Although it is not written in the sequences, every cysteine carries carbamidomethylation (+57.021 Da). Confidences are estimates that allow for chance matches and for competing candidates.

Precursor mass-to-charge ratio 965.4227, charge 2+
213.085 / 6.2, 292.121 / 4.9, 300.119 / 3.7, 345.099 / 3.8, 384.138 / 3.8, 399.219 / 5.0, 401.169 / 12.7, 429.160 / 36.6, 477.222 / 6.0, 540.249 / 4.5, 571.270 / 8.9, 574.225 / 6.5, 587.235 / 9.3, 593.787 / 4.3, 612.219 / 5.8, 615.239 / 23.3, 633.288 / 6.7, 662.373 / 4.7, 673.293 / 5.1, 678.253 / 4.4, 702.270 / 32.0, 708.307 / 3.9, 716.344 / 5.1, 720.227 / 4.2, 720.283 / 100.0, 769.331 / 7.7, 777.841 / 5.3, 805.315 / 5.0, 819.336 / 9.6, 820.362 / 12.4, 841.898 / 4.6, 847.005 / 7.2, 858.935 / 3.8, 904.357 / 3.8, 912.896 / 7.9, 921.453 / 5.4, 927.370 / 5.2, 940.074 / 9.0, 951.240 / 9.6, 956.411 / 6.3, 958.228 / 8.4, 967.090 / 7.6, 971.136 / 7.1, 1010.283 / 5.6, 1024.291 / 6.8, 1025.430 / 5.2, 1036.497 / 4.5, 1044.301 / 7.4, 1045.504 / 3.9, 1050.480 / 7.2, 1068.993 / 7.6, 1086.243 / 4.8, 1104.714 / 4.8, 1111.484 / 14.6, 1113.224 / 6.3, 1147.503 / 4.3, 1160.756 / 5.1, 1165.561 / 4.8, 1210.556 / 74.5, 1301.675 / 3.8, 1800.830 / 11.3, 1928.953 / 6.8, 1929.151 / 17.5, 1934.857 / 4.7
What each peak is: 720.283 [y6]; 927.370 [b7]; 1111.484 [b9]; 1210.556 [b10]; 912.896 [b15 2+]; 702.270 [y6-H2O]; 956.411 [p-H2O 2+]; 300.119 [internal PSD]; 429.160 [internal PSDE]; 615.239 [internal PSDEW]
Proposed peptides:
  KFDFCNDIAVPSDEWS (high, 90%)
Mods: only the fixed ones | Calculated monoisotopic mass: 1928.8251 Da | Bonds covered: 4 of 15 | Source protein: Prostate and testis expressed 7 (Pate7, E9Q4V7) | Residues: 94-109 | Taxon: Mus musculus | Residues whose order the peaks leave open: K1-D7, I8-A9, P11-W15

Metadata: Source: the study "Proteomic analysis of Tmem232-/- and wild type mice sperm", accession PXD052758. The origin of the sample is Mus musculus. Recorded for this sample: material: sperm from caudal epididymis; time: 8 weeks old; multiplexed genotypes: Tmem232 knockout and wild type. Proteolysis: trypsin. Which instrument? timsTOF Pro. The peak lists were processed by MaxQuant, which moves fragments of known charge to their 1+ m/z.